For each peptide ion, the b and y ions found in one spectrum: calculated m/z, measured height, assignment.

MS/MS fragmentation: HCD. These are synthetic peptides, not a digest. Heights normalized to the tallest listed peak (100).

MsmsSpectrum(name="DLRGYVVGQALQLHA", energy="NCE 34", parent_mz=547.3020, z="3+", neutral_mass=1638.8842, m_z=[227.114, 229.118, 234.632, 291.174, 303.156, 326.692, 340.198, 352.690, 385.219, 390.722, 402.224, 419.233, 430.735, 442.241, 468.257, 494.764, 518.301, 530.283, 581.341, 605.304, 652.378, 704.373, 780.436, 803.441, 837.458, 860.462, 936.526, 988.521, 1059.558, 1172.642], y=[41, 2, 1, 4, 2, 2, 22, 5, 3, 2, 7, 1, 4, 2, 19, 3, 1, 5, 34, 29, 41, 100, 5, 36, 28, 16, 3, 7, 4, 1], ann=["y2+", "b2+", "y4++", "y5++", "b5++", "y6++", "y3+", "b6++", "b3+", "y7++", "b7++", "y8++", "b8++", "b4+", "y4+", "b9++", "y10++", "b10++", "y5+", "b5+", "y6+", "b6+", "y7+", "b7+", "y8+", "b8+", "y9+", "b9+", "b10+", "b11+"])

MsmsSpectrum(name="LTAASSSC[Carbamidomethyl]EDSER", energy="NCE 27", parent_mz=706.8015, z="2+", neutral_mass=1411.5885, m_z=[215.139, 286.176, 357.213, 599.736, 635.263, 882.326, 969.358, 1056.390, 1127.427, 1198.464], y=[27, 18, 21, 31, 18, 31, 57, 100, 43, 62], ann=["b2+", "b3+", "b4+", "y11++", "y5+", "y7+", "y8+", "y9+", "y10+", "y11+"])

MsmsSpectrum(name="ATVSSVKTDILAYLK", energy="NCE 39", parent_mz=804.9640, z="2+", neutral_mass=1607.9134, m_z=[147.113, 173.092, 260.197, 272.160, 359.193, 423.260, 445.235, 446.225, 494.297, 532.821, 545.293, 607.381, 625.871, 669.387, 673.388, 720.465, 774.436, 835.492, 889.463, 936.540, 1002.547, 1064.635, 1115.631, 1163.703, 1186.668, 1250.735, 1337.767], y=[100, 58, 79, 9, 14, 42, 4, 8, 35, 3, 6, 20, 2, 5, 4, 13, 8, 10, 39, 25, 36, 19, 7, 6, 7, 6, 10], ann=["y1+", "b2+", "y2+", "b3+", "b4+", "y3+", "b9++", "b5+", "y4+", "y9++", "b6+", "y5+", "y11++", "y12++", "b7+", "y6+", "b8+", "y7+", "b9+", "y8+", "b10+", "y9+", "b11+", "y10+", "b12+", "y11+", "y12+"])

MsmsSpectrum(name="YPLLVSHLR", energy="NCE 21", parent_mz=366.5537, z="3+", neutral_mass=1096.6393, m_z=[175.119, 213.135, 256.651, 261.123, 288.203, 306.185, 362.727, 374.207, 405.729, 419.269, 425.262, 467.795, 487.292, 512.294, 586.360, 611.362, 673.392, 724.446, 837.531], y=[3, 3, 4, 6, 6, 11, 22, 1, 1, 34, 7, 100, 2, 24, 1, 26, 1, 25, 6], ann=["y1+", "y3++", "y4++", "b2+", "y2+", "y5++", "y6++", "b3+", "b7++", "y7++", "y3+", "y8++", "b4+", "y4+", "b5+", "y5+", "b6+", "y6+", "y7+"])

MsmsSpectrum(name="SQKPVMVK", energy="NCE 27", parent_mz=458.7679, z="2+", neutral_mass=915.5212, m_z=[147.113, 216.098, 246.181, 336.181, 344.193, 351.223, 377.222, 441.246, 476.290, 540.314, 573.343, 671.354, 701.438, 770.423], y=[30, 55, 11, 2, 3, 10, 9, 3, 3, 4, 100, 17, 72, 14], ann=["y1+", "b2+", "y2+", "b6++", "b3+", "y6++", "y3+", "b4+", "y4+", "b5+", "y5+", "b6+", "y6+", "b7+"])

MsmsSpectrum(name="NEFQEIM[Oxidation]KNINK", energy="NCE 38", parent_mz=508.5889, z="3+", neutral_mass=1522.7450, m_z=[147.113, 244.093, 261.156, 308.692, 374.240, 382.210, 391.161, 438.752, 488.283, 503.273, 567.303, 616.378, 632.306, 640.837, 763.413, 876.497, 1005.540], y=[74, 44, 100, 5, 25, 18, 8, 16, 60, 31, 16, 46, 5, 9, 31, 18, 24], ann=["y1+", "b2+", "y2+", "y5++", "y3+", "y6++", "b3+", "y7++", "y4+", "y8++", "y9++", "y5+", "b10++", "y10++", "y6+", "y7+", "y8+"])

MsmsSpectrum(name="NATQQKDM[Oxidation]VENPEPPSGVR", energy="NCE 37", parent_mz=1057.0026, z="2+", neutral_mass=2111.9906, m_z=[175.119, 186.087, 287.135, 331.209, 515.294, 543.252, 612.346, 786.374, 838.442, 952.485, 1081.527, 1180.596, 1442.658], y=[10, 12, 7, 3, 9, 3, 100, 4, 32, 18, 13, 8, 3], ann=["y1+", "b2+", "b3+", "y3+", "y5+", "b5+", "y6+", "b7+", "y8+", "y9+", "y10+", "y11+", "y13+"])